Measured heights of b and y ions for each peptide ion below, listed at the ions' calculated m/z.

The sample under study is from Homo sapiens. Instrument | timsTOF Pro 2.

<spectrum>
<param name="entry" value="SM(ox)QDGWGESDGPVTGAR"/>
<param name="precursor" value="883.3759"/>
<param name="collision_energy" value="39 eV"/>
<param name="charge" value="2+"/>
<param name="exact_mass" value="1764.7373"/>
<masses>303.178 363.133 404.225 478.160 535.182 600.346 657.368 721.261 772.395 778.282 859.427 988.469 1045.491 1109.384 1231.570 1288.592 1403.619</masses>
<heights>57 100 79 38 42 52 44 84 46 67 29 47 64 38 51 30 42</heights>
<assignment>"y3+" "b3+" "y4+" "b4+" "b5+" "y6+" "y7+" "b6+" "y8+" "b7+" "y9+" "y10+" "y11+" "b10+" "y12+" "y13+" "y14+"</assignment>
</spectrum>

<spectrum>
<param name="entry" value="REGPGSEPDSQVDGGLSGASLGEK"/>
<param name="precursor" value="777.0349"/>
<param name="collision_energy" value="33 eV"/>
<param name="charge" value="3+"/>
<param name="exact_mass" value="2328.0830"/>
<masses>333.177 343.172 405.691 431.237 459.748 463.204 497.247 506.720 533.293 545.772 570.749 584.279 595.307 604.330 620.284 659.336 661.352 677.797 702.852 706.308 713.321 734.819 748.384 791.361 808.892 810.374 834.877 861.468 918.489 925.401 975.511 998.964 1012.433 1090.537 1091.996 1140.492 1239.560 1317.664 1468.630</masses>
<heights>46 65 50 52 41 43 29 32 60 51 53 34 56 31 97 47 87 36 44 17 66 70 100 35 52 40 55 28 59 75 28 37 26 46 55 32 25 24 17</heights>
<assignment>"y3+" "b3+" "b8++" "y9++" "y10++" "b9++" "b5+" "b10++" "y5+" "y12++" "b11++" "b6+" "y13++" "y6+" "b12++" "y14++" "y7+" "b13++" "y15++" "b14++" "b7+" "b15++" "y8+" "b16++" "y17++" "b8+" "b17++" "y9+" "y10+" "b9+" "y11+" "b21++" "b10+" "y12+" "b23++" "b11+" "b12+" "y14+" "b15+"</assignment>
</spectrum>

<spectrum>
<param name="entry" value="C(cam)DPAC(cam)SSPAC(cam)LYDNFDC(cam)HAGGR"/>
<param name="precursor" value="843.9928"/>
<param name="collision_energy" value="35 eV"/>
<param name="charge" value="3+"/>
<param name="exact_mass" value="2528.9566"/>
<masses>276.065 289.162 360.199 373.118 444.155 460.196 497.258 517.217 574.731 604.185 656.262 657.289 691.217 772.315 778.249 792.820 828.338 876.865 919.384 920.380 946.339 963.897 1033.427 1043.912 1079.430 1127.957 1148.454 1185.470 1424.601</masses>
<heights>42 40 49 48 100 15 34 36 53 58 47 34 19 33 45 59 47 66 18 45 10 44 24 37 47 73 12 49 34</heights>
<assignment>"b2+" "y3+" "y4+" "b3+" "b4+" "y8++" "y5+" "y9++" "y10++" "b5+" "y11++" "y6+" "b6+" "y7+" "b7+" "y13++" "y14++" "y15++" "y8+" "y16++" "b9+" "y17++" "y9+" "y18++" "y19++" "y20++" "y10+" "y21++" "y12+"</assignment>
</spectrum>

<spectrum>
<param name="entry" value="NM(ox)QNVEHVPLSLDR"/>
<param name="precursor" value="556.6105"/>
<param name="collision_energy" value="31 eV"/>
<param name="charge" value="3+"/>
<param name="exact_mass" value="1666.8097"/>
<masses>262.086 350.703 390.144 435.182 468.767 490.262 504.187 533.288 603.255 603.346 639.844 700.399 703.873 732.298 777.391 799.467 869.357 936.526 968.425</masses>
<heights>22 37 27 38 32 13 12 19 11 75 28 100 6 16 21 14 8 14 11</heights>
<assignment>"b2+" "y6++" "b3+" "b7++" "y8++" "y4+" "b4+" "y9++" "b5+" "y5+" "y11++" "y6+" "y12++" "b6+" "y13++" "y7+" "b7+" "y8+" "b8+"</assignment>
</spectrum>

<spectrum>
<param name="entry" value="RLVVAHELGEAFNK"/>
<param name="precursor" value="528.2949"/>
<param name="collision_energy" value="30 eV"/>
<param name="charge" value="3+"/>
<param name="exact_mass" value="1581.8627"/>
<masses>261.156 338.716 369.261 403.238 408.224 459.780 468.329 488.290 522.759 539.366 552.812 588.330 608.304 661.864 665.325 676.425 718.886 778.409 805.468 907.452 975.573 1175.653</masses>
<heights>47 81 23 47 23 83 43 48 29 100 44 83 18 73 37 54 13 35 21 26 28 11</heights>
<assignment>"y2+" "b6++" "b3+" "b7++" "y3+" "b8++" "b4+" "b9++" "y9++" "b5+" "b10++" "b11++" "y5+" "b12++" "y6+" "b6+" "b13++" "y7+" "b7+" "y8+" "b9+" "b11+"</assignment>
</spectrum>

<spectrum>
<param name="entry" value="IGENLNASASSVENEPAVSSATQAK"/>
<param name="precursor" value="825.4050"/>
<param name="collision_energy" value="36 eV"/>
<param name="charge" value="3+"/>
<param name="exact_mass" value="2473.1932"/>
<masses>303.166 346.208 414.198 480.261 518.293 544.783 605.325 692.357 712.362 791.426 799.394 862.463 959.516 1088.558 1331.644</masses>
<heights>23 31 64 71 67 75 40 37 54 100 40 32 48 37 57</heights>
<assignment>"y6++" "y3+" "b4+" "y10++" "y5+" "y11++" "y6+" "y7+" "b7+" "y8+" "b8+" "y9+" "y10+" "y11+" "y13+"</assignment>
</spectrum>

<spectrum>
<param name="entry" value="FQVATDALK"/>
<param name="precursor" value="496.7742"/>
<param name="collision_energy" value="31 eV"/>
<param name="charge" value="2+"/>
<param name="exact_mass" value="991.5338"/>
<masses>260.197 276.134 331.234 446.261 547.309 618.346 717.414 845.473</masses>
<heights>27 44 55 54 70 65 100 15</heights>
<assignment>"y2+" "b2+" "y3+" "y4+" "y5+" "y6+" "y7+" "y8+"</assignment>
</spectrum>

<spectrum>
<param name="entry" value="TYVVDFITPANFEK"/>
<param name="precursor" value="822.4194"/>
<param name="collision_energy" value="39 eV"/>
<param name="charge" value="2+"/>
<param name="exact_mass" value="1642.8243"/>
<masses>265.118 364.187 423.224 463.255 578.282 608.304 705.357 725.350 806.404 838.435 919.488 939.482 1066.557 1181.584 1280.652</masses>
<heights>42 100 48 65 32 42 32 25 47 46 61 37 39 20 20</heights>
<assignment>"b2+" "b3+" "y3+" "b4+" "b5+" "y5+" "y6+" "b6+" "y7+" "b7+" "y8+" "b8+" "y9+" "y10+" "y11+"</assignment>
</spectrum>

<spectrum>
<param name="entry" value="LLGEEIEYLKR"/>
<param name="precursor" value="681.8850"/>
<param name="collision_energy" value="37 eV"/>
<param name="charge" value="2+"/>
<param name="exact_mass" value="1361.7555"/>
<masses>227.175 303.214 413.239 416.298 542.282 579.361 655.366 708.404 784.409 821.488 950.531 1136.595 1249.679</masses>
<heights>70 23 48 70 50 43 32 100 16 56 66 33 15</heights>
<assignment>"b2+" "y2+" "b4+" "y3+" "b5+" "y4+" "b6+" "y5+" "b7+" "y6+" "y7+" "y9+" "y10+"</assignment>
</spectrum>

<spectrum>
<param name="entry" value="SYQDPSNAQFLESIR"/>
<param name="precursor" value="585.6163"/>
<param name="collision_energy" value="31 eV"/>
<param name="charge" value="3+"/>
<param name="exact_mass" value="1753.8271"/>
<masses>375.235 379.161 494.188 504.278 591.241 617.362 678.273 764.430 863.353 892.489 963.526</masses>
<heights>77 72 42 78 100 98 54 91 65 73 51</heights>
<assignment>"y3+" "b3+" "b4+" "y4+" "b5+" "y5+" "b6+" "y6+" "b8+" "y7+" "y8+"</assignment>
</spectrum>

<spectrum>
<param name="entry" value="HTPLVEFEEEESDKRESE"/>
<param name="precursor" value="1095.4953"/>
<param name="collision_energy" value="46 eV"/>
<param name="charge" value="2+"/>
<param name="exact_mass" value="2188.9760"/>
<masses>239.114 520.236 548.319 648.331 677.362 763.358 850.390 953.473 979.433 1108.475 1211.558 1237.518 1513.629</masses>
<heights>93 94 100 84 79 67 54 71 63 54 48 25 23</heights>
<assignment>"b2+" "y4+" "b5+" "y5+" "b6+" "y6+" "y7+" "b8+" "y8+" "y9+" "b10+" "y10+" "y12+"</assignment>
</spectrum>

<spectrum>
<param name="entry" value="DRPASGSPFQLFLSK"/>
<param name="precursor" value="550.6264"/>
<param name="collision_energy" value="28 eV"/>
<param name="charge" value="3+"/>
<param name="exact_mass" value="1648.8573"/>
<masses>234.145 347.229 440.225 458.220 490.284 494.297 522.249 527.257 584.279 607.381 652.325 671.311 689.872 708.867 735.440 882.508 915.432 979.561 1043.490</masses>
<heights>22 32 45 52 33 30 40 35 35 29 30 100 23 30 24 20 24 21 12</heights>
<assignment>"y2+" "y3+" "b4+" "b9++" "y8++" "y4+" "b10++" "b5+" "b6+" "y5+" "b12++" "b7+" "y13++" "b13++" "y6+" "y7+" "b9+" "y8+" "b10+"</assignment>
</spectrum>

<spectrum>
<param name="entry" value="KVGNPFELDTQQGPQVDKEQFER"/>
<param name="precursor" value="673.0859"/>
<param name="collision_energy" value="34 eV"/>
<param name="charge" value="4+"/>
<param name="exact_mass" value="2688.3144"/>
<masses>304.162 399.235 476.230 496.288 579.289 589.794 638.320 643.356 666.831 708.331 756.378 772.399 794.889 836.426 845.413 885.483 902.927 951.453 959.469 1000.510</masses>
<heights>33 68 19 42 53 38 45 84 62 47 25 46 30 83 53 44 100 22 46 45</heights>
<assignment>"y2+" "b4+" "y7++" "b5+" "y4+" "y9++" "y10++" "b6+" "y11++" "y5+" "b14++" "b7+" "y13++" "y6+" "y14++" "b8+" "y15++" "y7+" "y16++" "b9+"</assignment>
</spectrum>

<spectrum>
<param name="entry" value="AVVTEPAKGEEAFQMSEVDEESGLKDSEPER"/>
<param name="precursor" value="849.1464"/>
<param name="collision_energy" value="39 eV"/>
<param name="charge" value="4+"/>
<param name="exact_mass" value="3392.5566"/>
<masses>270.181 371.229 401.214 491.764 500.271 515.762 530.257 556.285 559.278 591.804 617.289 623.799 665.338 668.361 688.320 729.367 732.316 745.834 794.887 795.368 796.456 853.478 859.889 860.411 903.405 968.926 982.520 1030.516 1032.955 1106.489 1111.563 1182.600 1299.561 1329.668 1331.631</masses>
<heights>50 35 29 39 29 52 35 38 25 37 19 42 25 31 21 34 35 34 9 87 5 28 35 18 34 100 8 25 28 36 21 11 21 21 16</heights>
<assignment>"b3+" "b4+" "y3+" "b10++" "b5+" "y9++" "y4+" "b11++" "y10++" "b12++" "y5+" "y11++" "b13++" "b7+" "y12++" "b14++" "y6+" "y13++" "b15++" "y14++" "b8+" "b9+" "y15++" "y7+" "y16++" "y17++" "b10+" "y9+" "y18++" "y19++" "b11+" "b12+" "y23++" "b13+" "b25++"</assignment>
</spectrum>